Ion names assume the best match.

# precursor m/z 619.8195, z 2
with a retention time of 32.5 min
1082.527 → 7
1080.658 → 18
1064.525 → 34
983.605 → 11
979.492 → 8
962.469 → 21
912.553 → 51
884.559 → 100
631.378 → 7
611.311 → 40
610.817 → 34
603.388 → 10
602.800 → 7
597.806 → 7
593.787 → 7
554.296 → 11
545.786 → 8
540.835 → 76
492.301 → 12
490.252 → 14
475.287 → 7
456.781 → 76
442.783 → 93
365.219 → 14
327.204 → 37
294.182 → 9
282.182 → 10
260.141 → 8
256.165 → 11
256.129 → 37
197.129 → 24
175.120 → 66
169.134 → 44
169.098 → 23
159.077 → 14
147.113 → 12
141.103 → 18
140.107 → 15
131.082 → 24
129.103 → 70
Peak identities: 175.120 -> y1 +R; 979.492 -> y8; 490.252 -> y8^2+; 554.296 -> y9^2+ +K; 260.141 -> b2 +MK; 1064.525 -> b9; 962.469 -> y8-NH3; 545.786 -> y9-NH3^2+; 610.817 -> precursor-H2O^2+; 611.311 -> precursor-NH3^2+
Best hit: MKGTFVERDR, probability 90%
PTMs: none; Molecular formula: C52H87N17O16S; Calculated mass: 1237.6237 Da; Mass error: +0.6 ppm; Bonds covered: 3 of 9; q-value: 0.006

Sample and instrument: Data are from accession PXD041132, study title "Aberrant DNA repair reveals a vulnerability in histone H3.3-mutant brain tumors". Species: Homo sapiens. Sample details: strain: U2OS; material: cells (histone gel bands from total extract). enzyme=trypsin. Acquisition: HCD on Q Exactive HF.